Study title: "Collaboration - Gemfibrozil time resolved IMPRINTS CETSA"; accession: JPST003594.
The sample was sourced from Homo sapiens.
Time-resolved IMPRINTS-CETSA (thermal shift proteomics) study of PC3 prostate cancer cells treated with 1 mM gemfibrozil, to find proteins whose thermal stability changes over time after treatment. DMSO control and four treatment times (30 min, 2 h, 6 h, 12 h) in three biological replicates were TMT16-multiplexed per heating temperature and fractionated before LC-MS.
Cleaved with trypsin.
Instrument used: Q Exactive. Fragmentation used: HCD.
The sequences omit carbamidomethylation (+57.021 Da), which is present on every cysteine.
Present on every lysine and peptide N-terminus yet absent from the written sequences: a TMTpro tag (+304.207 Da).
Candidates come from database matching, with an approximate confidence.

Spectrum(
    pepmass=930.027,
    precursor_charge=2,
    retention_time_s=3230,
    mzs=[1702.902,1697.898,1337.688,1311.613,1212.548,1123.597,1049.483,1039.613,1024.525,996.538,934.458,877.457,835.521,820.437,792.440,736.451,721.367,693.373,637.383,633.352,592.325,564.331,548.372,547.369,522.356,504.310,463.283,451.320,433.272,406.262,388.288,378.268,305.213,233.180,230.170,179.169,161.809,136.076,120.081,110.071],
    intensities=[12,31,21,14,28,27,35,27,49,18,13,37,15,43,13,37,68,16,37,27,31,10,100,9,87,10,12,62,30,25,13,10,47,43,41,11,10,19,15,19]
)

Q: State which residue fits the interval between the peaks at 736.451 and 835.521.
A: The spacing of 99.070 matches valine (V), whose residue mass is 99.068.

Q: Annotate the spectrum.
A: y1 +K 451.320, y2 +A 522.356, y3 +D 637.383, y4 +V 736.451, y5 +V 835.521, y7 +GF 1039.613, b1 +T 406.262, b2 +G 463.283, b3 +E 592.325, b4 +E 721.367, b5 +V 820.437, b6 +G 877.457, b7 +F 1024.525, b8 +V 1123.597, b10 +VD 1337.688, a1 378.268, a3 564.331, a4 693.373, a5 792.440, immonium F 120.081, whole tag 305.213

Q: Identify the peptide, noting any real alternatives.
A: TGEEVGFVVDAK
Confidence in the match: 99%

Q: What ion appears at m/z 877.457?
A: m/z: 877.457 | Ion: b6 | Description: the first 6 residues (TGEEVG), charge 1+